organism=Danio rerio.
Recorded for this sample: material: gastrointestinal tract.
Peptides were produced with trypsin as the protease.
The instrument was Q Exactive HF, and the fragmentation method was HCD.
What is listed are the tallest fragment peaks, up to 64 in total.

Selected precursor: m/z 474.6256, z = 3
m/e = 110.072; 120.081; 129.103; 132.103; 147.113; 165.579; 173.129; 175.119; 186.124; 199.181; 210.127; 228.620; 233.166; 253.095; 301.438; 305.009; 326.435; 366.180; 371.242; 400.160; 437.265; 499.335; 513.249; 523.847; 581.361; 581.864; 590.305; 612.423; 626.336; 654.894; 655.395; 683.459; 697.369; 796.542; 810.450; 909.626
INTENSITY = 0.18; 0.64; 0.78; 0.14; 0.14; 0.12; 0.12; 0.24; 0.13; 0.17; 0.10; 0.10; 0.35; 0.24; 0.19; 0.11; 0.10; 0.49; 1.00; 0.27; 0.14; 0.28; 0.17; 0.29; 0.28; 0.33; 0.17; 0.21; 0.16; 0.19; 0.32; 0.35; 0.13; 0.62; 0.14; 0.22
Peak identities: 371.242 y3+; 120.081 imm. F; 796.542 y7+; 366.180 internal-DHL; 233.166 a2+; 683.459 y6+; 581.864 y10++ M+1; 523.847 y9++; 581.361 y10++; 499.335 y4+; 400.160 internal-FDH; 175.119 y1+; 253.095 internal-DH; 909.626 y8+; 612.423 y5+; 654.894 y11++; 110.072 imm. H; 513.249 b4+; 626.336 b5+; 810.450 b7+; 186.124 y3++
Putative peptide: LFDHLLALKPVR
Probability: 99%
Modified residues: none
Mass error: -0.3 ppm
Matched intensity: 71%
Bond coverage: 10 of 11
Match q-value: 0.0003
Species: Danio rerio
Cleavage: one end was not made by the enzyme